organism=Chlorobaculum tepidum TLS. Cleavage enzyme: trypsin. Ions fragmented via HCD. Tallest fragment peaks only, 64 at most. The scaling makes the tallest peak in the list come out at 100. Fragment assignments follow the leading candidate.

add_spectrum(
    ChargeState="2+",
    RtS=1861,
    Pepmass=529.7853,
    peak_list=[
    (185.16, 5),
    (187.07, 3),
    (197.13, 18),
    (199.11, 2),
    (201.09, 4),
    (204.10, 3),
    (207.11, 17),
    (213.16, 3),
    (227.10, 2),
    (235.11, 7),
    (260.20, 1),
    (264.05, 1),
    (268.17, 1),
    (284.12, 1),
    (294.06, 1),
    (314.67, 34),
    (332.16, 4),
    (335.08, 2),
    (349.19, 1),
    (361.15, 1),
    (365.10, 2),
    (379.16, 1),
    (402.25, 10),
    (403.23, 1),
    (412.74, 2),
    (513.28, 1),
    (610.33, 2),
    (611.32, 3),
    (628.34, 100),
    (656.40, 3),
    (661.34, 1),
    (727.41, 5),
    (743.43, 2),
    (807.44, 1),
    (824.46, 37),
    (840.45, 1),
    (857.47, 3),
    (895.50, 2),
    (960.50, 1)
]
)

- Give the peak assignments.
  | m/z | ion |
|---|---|
| 402.25 | y4 |
| 628.34 | y6 +PE |
| 314.67 | y6++ |
| 727.41 | y7 +V |
| 824.46 | y8 +P |
| 412.74 | y8++ |
| 895.50 | y9 +A |
| 235.11 | b2 +YA |
| 332.16 | b3 +P |
| 513.28 | y5-H2O |
| 610.33 | y6-H2O |
| 611.32 | y6-NH3 |
| 807.44 | y8-NH3 |
| 207.11 | a2 |
| 187.07 | int(EG) |
| 197.13 | int(PV) |
| 199.11 | int(PE-CO) |
| 227.10 | int(PE) |
| 268.17 | int(APV) |
| 284.12 | int(PEG) |

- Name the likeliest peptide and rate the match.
  YAPVPEGVAR
How sure: 99%
Alternatives: n/a